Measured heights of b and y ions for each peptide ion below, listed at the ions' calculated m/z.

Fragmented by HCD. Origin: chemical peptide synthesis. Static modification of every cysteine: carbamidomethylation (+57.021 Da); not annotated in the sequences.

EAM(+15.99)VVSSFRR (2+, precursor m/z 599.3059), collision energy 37
1. 175.119 100.00 <y1>
2. 201.087 41.85 <b2>
3. 326.680 9.19 <y5++>
4. 331.220 2.04 <y2>
5. 348.122 42.85 <b3>
6. 376.214 17.35 <y6++>
7. 425.748 22.45 <y7++>
8. 447.191 6.12 <b4>
9. 499.266 8.16 <y8++>
10. 534.785 13.27 <y9++>
11. 565.320 11.22 <y4>
12. 652.353 46.95 <y5>
13. 751.421 35.72 <y6>
14. 850.489 16.32 <y7>
15. 997.525 2.04 <y8>
16. 1023.493 4.08 <b9>

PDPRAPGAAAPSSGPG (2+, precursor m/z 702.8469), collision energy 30
1. 173.092 89.99 <y2>
2. 213.087 16.00 <b2>
3. 230.114 36.01 <y3>
4. 317.146 17.00 <y4>
5. 381.698 3.00 <b8++>
6. 404.178 3.00 <y5>
7. 417.217 3.00 <b9++>
8. 452.735 11.00 <b10++>
9. 466.241 4.00 <b4>
10. 501.230 100.00 <y6>
11. 537.278 7.00 <b5>
12. 544.778 7.00 <b12++>
13. 572.267 16.00 <y7>
14. 588.294 8.00 <b13++>
15. 596.807 37.01 <y14++>
16. 616.805 15.00 <b14++>
17. 762.389 5.00 <b8>
18. 833.426 12.00 <b9>
19. 868.416 7.00 <y11>
20. 904.464 68.02 <b10>
21. 1088.548 7.00 <b12>
22. 1175.580 9.00 <b13>
23. 1192.607 15.00 <y14>
24. 1232.602 23.00 <b14>

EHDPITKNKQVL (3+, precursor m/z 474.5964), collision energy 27
1. 132.102 42.85 <y1>
2. 231.170 28.56 <y2>
3. 267.109 42.85 <b2>
4. 382.136 57.13 <b3>
5. 479.188 14.28 <b4>
6. 520.827 100.00 <y9++>
7. 532.280 14.28 <b9++>
8. 578.340 57.13 <y10++>
9. 592.273 14.28 <b5>
10. 596.309 28.56 <b10++>
11. 601.367 28.56 <y5>
12. 645.844 42.85 <b11++>
13. 830.509 14.28 <y7>

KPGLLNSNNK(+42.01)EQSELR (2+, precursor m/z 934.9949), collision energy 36
1. 175.119 18.01 <y1>
2. 288.203 73.00 <y2>
3. 504.278 28.00 <y4>
4. 632.336 37.01 <y5>
5. 761.379 26.00 <y6>
6. 870.947 34.01 <y15++>
7. 1045.527 34.01 <y8>
8. 1159.570 32.01 <y9>
9. 1246.602 89.99 <y10>
10. 1360.645 100.00 <y11>
11. 1473.729 74.02 <y12>
12. 1643.835 25.00 <y14>
13. 1740.887 21.00 <y15>

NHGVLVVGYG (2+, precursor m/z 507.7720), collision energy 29
1. 239.103 45.00 <y2>
2. 252.109 9.00 <b2>
3. 296.124 23.00 <y3>
4. 309.131 9.00 <b3>
5. 310.679 5.00 <b6++>
6. 360.214 12.00 <b7++>
7. 388.724 13.00 <b8++>
8. 395.193 13.00 <y4>
9. 408.199 22.00 <b4>
10. 521.283 37.99 <b5>
11. 620.352 73.00 <b6>
12. 719.420 37.99 <b7>
13. 776.441 100.00 <b8>

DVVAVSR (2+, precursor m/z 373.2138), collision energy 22
1. 175.119 3.00 <y1>
2. 215.103 39.99 <b2>
3. 262.151 5.00 <y2>
4. 266.166 12.00 <y5++>
5. 314.171 9.00 <b3>
6. 361.219 18.01 <y3>
7. 385.208 3.00 <b4>
8. 432.257 56.01 <y4>
9. 531.325 100.00 <y5>